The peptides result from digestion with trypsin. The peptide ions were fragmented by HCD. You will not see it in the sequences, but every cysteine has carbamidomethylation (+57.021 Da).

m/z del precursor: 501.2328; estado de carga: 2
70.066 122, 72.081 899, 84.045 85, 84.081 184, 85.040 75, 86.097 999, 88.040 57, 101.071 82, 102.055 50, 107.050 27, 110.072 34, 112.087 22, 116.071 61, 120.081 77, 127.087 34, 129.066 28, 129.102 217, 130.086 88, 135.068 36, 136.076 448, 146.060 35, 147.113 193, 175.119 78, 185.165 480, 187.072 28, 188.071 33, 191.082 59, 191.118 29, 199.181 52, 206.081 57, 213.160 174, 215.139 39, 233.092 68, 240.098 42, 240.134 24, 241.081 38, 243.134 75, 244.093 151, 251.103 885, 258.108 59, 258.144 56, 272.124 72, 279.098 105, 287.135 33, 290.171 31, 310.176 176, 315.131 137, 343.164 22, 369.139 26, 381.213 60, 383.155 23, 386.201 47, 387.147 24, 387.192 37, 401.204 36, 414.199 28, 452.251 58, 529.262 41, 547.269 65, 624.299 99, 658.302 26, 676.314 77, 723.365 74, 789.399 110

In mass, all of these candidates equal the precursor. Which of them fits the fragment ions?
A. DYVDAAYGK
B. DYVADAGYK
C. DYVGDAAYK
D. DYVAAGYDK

Option C. How many b and y ions match? 4 for A, 5 for B, 7 for C and 4 for D.

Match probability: 0.99
Peak identities: 72.081: V immonium; 84.081: K-NH3 immonium; 88.040: a_1; 129.102: y_1-H2O; 130.086: y_1-NH3; 136.076: Y immonium; 147.113: y_1; 187.072: internal-DA; 244.093: internal-GDA; 251.103: a_2; 258.108: internal-DAA; 272.124: internal-VGD; 279.098: b_2; 310.176: y_2; 315.131: internal-GDAA; 343.164: internal-VGDA; 381.213: y_3; 452.251: y_4; 624.299: y_6; 723.365: y_7